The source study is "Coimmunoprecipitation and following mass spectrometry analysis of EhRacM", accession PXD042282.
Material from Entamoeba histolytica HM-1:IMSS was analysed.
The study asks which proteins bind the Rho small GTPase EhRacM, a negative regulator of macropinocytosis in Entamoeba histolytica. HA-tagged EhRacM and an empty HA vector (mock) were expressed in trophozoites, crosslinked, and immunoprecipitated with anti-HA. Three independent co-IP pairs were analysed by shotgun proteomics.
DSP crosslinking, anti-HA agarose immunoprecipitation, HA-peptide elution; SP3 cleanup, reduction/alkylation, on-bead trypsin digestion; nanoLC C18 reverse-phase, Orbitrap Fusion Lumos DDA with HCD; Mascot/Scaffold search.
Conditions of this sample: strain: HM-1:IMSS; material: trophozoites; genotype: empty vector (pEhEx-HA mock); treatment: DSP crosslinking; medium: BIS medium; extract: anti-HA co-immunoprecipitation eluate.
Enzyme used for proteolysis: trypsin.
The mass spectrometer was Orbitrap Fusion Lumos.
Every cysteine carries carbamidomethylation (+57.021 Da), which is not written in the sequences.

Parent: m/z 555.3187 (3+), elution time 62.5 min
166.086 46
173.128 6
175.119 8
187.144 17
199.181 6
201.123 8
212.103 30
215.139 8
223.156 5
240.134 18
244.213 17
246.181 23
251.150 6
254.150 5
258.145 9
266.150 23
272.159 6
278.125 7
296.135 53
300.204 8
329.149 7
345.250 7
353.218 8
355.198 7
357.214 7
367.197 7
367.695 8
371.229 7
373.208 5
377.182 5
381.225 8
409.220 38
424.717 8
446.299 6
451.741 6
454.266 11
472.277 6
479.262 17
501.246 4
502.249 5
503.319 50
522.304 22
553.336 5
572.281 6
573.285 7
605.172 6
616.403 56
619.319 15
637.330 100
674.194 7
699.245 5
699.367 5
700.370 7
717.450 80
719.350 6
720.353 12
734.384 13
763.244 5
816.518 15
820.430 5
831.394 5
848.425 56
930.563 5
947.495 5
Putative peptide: SAHILDPNVTLGTVVK
Match confidence: confident, 99%
Other possibilities: nothing close
Molecular formula: C74H126N20O23; Precursor mass error: +2.3 ppm; Explained intensity: 73%; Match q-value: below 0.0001; Residues whose order the peaks leave open: S1-H3, V15-K16
Ion assignments: {"173.128": "y3^2", "201.123": "internal-VT", "212.103": "internal-PN", "215.139": "y4-NH3^2", "223.156": "internal-HI-CO", "240.134": "internal-GTV-H2O", "246.181": "y2", "251.150": "internal-HI", "254.150": "internal-TLG-H2O", "258.145": "internal-GTV", "272.159": "internal-TLG", "278.125": "b3-H2O", "296.135": "b3", "345.250": "y3", "357.214": "internal-GTVV", "367.695": "b7^2", "371.229": "internal-VTLG", "373.208": "internal-TLGT", "381.225": "a4", "409.220": "b4", "424.717": "b8^2", "446.299": "y4", "479.262": "internal-HILD", "503.319": "y5", "522.304": "b5", "616.403": "y6", "619.319": "b6-H2O", "637.330": "b6", "717.450": "y7", "734.384": "b7", "816.518": "y8", "820.430": "a8", "831.394": "b8-NH3", "848.425": "b8", "930.563": "y9", "947.495": "b9"}